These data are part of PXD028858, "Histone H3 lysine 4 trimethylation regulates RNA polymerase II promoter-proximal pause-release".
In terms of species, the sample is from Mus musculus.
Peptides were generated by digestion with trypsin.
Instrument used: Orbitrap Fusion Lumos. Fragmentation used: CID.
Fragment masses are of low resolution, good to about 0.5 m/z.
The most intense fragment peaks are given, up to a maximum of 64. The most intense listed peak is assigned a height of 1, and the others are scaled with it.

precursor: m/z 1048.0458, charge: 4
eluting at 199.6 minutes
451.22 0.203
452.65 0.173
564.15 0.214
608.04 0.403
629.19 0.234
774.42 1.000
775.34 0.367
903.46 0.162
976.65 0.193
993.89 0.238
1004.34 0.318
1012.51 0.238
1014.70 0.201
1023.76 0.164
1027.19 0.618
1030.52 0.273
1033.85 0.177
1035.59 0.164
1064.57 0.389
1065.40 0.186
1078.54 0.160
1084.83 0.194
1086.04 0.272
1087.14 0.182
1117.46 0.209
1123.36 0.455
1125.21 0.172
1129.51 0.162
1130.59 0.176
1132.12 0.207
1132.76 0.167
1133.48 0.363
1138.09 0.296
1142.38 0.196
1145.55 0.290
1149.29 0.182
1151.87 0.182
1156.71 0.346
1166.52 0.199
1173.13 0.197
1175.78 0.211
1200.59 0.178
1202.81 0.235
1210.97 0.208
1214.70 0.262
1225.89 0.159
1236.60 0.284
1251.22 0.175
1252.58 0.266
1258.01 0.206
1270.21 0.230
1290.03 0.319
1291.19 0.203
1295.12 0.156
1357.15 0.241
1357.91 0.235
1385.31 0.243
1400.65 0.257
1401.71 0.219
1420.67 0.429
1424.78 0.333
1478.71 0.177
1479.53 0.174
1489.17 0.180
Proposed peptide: (+304.21)-YYPTAEEVYGPEVETIVQEEDTQPLTEPIIK(+304.21) (90%)
PTMs: a TMTpro tag on the N-terminus and a TMTpro tag on K31; Formula: C178[13C]14H296N36[15N]4O63; Theoretical neutral mass: 4188.1539 Da; Explained intensity: 31%; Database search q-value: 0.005; Organism: Mus musculus; Observed mass: 4188.154 Da
Interpreted peaks:
y1	451.22
y2	564.15
y8²⁺	608.04
y4	774.42
y4+i	775.34
y5	903.46
y6	1004.34
b16-H2O²⁺	1064.57
y7	1117.46
b17²⁺	1123.36
y17²⁺	1129.51
y8	1214.70
y21²⁺	1357.15
y22²⁺	1385.31
b9	1420.67